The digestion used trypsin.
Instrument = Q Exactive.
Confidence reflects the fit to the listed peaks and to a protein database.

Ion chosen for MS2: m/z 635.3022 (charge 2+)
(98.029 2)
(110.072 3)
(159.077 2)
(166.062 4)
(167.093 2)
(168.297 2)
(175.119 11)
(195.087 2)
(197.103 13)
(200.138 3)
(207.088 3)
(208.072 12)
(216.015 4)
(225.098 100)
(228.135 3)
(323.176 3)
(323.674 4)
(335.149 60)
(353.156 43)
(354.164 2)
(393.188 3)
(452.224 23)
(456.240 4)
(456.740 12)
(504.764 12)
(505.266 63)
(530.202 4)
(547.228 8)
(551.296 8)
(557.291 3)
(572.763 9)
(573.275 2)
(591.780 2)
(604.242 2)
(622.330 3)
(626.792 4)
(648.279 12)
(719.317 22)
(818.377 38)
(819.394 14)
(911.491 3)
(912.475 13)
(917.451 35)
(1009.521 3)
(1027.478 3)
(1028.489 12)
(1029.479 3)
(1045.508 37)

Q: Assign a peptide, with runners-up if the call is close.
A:
1) SHQVVATPDC[Carbamidomethyl]R	very high, 99%

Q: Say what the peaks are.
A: 110.072 -> immonium H | 175.119 -> y1 | 197.103 -> a2 | 200.138 -> internal QV-CO | 207.088 -> b2-H2O | 225.098 -> b2 | 228.135 -> internal QV | 335.149 -> y2 | 353.156 -> b3 | 452.224 -> b4 | 530.202 -> y4-NH3 | 547.228 -> y4 | 551.296 -> b5 | 622.330 -> b6 | 626.792 -> precursor-NH3 2+ | 648.279 -> y5 | 719.317 -> y6 | 818.377 -> y7 | 917.451 -> y8 | 1028.489 -> y9-NH3 | 1045.508 -> y9

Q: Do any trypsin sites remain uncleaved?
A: No missed cleavages.

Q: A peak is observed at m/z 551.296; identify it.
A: The peak at m/z 551.296 is b5: the first 5 residues (SHQVV), charge 1+.

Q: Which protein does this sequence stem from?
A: RNA methyltransferase (FRAAL2087, Q0RNZ9), residues 279 to 289.

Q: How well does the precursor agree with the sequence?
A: Calculated m/z: 635.3039; error: -2.6 ppm.